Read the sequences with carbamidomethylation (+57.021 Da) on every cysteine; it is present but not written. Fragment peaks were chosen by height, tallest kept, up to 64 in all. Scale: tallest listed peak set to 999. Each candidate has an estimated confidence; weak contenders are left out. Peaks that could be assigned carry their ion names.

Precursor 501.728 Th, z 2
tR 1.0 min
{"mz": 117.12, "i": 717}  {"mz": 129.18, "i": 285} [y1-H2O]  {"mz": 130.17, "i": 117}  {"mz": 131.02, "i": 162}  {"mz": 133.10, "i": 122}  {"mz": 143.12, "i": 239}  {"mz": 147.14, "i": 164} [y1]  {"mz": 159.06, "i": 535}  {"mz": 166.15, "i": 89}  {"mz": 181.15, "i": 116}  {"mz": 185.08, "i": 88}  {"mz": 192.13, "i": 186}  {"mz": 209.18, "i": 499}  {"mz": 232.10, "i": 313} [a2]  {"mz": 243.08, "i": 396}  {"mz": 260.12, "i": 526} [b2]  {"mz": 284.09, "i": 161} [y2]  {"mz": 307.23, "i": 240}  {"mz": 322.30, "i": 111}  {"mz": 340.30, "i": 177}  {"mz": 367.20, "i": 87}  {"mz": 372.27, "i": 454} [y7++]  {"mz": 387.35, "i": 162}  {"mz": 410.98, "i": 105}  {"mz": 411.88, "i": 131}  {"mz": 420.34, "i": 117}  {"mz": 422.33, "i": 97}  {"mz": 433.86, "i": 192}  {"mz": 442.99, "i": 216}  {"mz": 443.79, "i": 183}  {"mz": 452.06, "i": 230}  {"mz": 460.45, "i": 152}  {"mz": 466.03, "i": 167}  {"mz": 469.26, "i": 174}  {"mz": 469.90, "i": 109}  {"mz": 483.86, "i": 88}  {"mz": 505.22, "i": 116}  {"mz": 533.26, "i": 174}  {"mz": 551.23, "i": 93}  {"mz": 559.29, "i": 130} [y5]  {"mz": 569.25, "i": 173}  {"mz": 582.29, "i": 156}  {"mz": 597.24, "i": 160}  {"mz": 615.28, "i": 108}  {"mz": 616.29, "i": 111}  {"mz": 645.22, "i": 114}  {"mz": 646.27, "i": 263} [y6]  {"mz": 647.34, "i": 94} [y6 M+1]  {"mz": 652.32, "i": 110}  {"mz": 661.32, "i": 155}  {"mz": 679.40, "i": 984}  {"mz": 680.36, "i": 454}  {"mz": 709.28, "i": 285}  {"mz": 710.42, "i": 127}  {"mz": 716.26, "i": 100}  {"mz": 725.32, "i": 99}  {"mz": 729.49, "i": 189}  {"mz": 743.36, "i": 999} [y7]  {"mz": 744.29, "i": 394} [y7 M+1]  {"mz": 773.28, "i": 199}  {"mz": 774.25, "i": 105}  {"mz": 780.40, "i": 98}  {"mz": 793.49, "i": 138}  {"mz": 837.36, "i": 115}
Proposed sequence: VCPSGAM[Oxidation]HK, firm, 99%
Formula: C40H67N13O13S2
Backbone bonds with an ion: 5 of 8
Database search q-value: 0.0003
Precursor neutral mass: 1001.441 Da

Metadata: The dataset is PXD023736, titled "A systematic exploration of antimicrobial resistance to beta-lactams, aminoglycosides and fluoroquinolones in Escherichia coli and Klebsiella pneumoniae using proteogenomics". The origin of the sample is Escherichia coli. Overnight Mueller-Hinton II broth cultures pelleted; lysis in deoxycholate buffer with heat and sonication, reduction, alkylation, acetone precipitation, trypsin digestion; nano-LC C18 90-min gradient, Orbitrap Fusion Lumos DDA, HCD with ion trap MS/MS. Conditions of this sample: material: cell pellet; medium: Mueller-Hinton II broth; time: overnight culture. Proteins were proteolysed with trypsin. The instrument in this experiment was Orbitrap Fusion Lumos; ions were fragmented by HCD. Fragment m/z values are accurate only to about 0.5.